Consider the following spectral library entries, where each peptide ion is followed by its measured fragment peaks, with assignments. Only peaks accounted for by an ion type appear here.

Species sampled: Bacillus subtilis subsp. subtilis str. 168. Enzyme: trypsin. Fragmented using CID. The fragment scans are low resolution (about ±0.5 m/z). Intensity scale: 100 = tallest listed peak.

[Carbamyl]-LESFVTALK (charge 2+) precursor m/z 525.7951
260.3 6 y2
286.2 23 b2
331.3 22 y3
355.3 7 b3-H2O
373.2 21 b3
432.4 43 y4
502.2 70 b4-H2O
513.5 7 y5-H2O
516.8 100 prec-H2O(2+)
531.5 11 y5
619.3 30 b5
678.5 45 y6
720.4 17 b6
765.5 99 y7
773.6 14 b7-H2O
791.5 11 b7
894.6 82 y8
904.6 35 b8
Posterior probability: 90%